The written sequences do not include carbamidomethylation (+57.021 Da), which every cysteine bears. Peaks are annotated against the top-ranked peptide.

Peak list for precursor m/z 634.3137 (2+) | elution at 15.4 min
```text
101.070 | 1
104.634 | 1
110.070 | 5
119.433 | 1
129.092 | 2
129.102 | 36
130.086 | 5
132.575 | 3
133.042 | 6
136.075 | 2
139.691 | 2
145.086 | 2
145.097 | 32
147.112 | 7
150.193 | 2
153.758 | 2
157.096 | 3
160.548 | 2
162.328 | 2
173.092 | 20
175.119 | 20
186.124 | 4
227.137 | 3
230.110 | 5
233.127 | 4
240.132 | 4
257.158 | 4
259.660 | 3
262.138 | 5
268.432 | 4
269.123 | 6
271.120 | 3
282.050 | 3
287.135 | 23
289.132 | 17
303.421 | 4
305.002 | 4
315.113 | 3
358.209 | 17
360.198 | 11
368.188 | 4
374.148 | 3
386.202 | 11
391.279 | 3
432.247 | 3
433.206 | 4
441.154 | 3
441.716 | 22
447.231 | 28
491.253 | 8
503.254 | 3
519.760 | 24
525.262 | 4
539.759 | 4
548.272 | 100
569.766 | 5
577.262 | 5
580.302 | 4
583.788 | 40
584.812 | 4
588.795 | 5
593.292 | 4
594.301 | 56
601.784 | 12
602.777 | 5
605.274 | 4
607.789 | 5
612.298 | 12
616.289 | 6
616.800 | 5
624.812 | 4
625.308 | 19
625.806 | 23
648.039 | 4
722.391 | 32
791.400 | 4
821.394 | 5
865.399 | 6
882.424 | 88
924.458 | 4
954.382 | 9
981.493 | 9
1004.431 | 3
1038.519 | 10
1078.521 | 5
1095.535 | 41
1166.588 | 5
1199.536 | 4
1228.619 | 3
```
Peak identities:
y1 +R	175.12
y3 +GQ	360.20
y4 +S	447.23
y5 +F	594.30
y6 +K	722.39
y7 +C	882.42
y7^2+	441.72
y8 +V	981.49
y8^2+	491.25
y9 +G	1038.52
y9^2+	519.76
y10 +G	1095.54
y10^2+	548.27
y11^2+ +A	583.79
b2 +TA	173.09
b3 +G	230.11
b4 +G	287.14
b5 +V	386.20
b8 +CKF	821.39
y7-NH3	865.40
y7-NH3^2+	433.21
y10-NH3	1078.52
y10-NH3^2+	539.76
b4-H2O	269.12
b5-H2O	368.19
a2	145.10
a5	358.21
precursor-H2O^2+	625.31
precursor-NH3^2+	625.81
int GV-CO	129.10
int GV	157.10
int CK	289.13
int GGVC	374.15
imm. Q	101.07
imm. C(cam)	133.04
Suggested sequence: TAGGVCKFSGQR [very strong, 99%]
Elemental formula: C52H86N18O17S
Calculated monoisotopic mass: 1266.6139 Da
Precursor error: -0.8 ppm
Bond coverage: 10 of 11
Stretches of unproven order: G10-Q11

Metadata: Sample conditions: run type: standard. Fragmented by HCD. These are synthetic peptides, not a digest.